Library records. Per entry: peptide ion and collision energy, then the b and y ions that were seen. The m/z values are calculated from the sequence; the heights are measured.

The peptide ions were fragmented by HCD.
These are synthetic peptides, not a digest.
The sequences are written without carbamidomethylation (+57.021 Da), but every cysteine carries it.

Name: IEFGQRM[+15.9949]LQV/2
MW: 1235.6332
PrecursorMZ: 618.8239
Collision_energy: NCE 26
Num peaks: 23
118.086 4 y1
243.134 100 b2
246.145 17 y2
359.229 2 y3
366.195 2 b6++
390.202 8 b3
424.226 2 y7++
439.713 22 b7++
447.224 3 b4
496.255 15 b8++
497.761 45 y8++
506.264 2 y4
560.284 39 b9++
562.282 5 y9++
662.365 12 y5
731.383 7 b6
790.424 7 y6
847.445 48 y7
878.419 21 b7
991.503 56 b8
994.514 95 y8
1119.562 7 b9
1123.556 16 y9

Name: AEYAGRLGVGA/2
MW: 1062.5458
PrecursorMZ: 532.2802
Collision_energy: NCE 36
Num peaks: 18
147.076 20 y2
201.087 42 b2
246.145 1 y3
303.166 1 y4
364.150 9 b3
416.250 1 y5
432.240 1 y9++
435.187 1 b4
572.352 3 y6
629.373 66 y7
648.310 4 b6
700.410 94 y8
761.394 1 b7
818.416 9 b8
863.473 100 y9
917.484 5 b9
974.505 5 b10
992.516 3 y10

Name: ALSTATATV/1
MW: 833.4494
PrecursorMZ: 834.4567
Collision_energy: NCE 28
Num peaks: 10
185.128 31 b2
219.134 55 y2
272.160 39 b3
373.208 75 b4
391.219 12 y4
444.245 100 b5
462.256 16 y5
545.293 96 b6
616.330 51 b7
717.378 46 b8

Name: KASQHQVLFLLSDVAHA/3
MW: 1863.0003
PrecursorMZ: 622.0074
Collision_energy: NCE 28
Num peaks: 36
200.139 2 b2
227.114 30 y2
276.648 1 b5++
298.151 13 y3
340.677 42 b6++
356.685 4 y7++
390.212 68 b7++
397.219 15 y4
413.227 3 y8++
415.230 2 b4
446.754 88 b8++
486.761 4 y9++
512.246 17 y5
520.288 100 b9++
543.303 1 y10++
552.289 11 b5
576.830 87 b10++
599.278 78 y6
633.372 27 b11++
676.888 4 b12++
680.347 7 b6
712.362 69 y7
725.396 4 y13++
734.401 6 b13++
779.416 14 b7
783.936 2 b14++
819.454 2 b15++
825.446 34 y8
832.941 3 y15++
868.460 4 y16++
892.500 13 b8
972.515 32 y9
1039.568 10 b9
1085.599 10 y10
1152.652 5 b10
1184.667 2 y11

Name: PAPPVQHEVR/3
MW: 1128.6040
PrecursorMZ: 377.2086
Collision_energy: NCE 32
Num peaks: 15
169.097 29 b2
175.119 40 y1
266.150 12 b3
270.648 10 y4++
274.187 24 y2
363.203 12 b4
384.212 10 y6++
403.230 18 y3
432.738 100 y7++
462.271 11 b5
516.783 20 y9++
540.289 40 y4
668.347 34 y5
767.416 14 y6
864.469 38 y7

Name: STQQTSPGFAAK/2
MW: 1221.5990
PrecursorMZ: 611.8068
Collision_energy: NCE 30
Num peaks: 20
147.113 18 y1
189.087 24 b2
218.150 14 y2
289.187 20 y3
295.668 3 y6++
317.146 11 b3
339.184 2 y7++
389.708 2 y8++
436.255 4 y4
445.204 19 b4
493.277 8 y5
517.767 17 y10++
546.252 14 b5
568.291 8 y11++
590.330 100 y6
633.284 5 b6
677.362 74 y7
778.409 89 y8
906.468 59 y9
1034.526 12 y10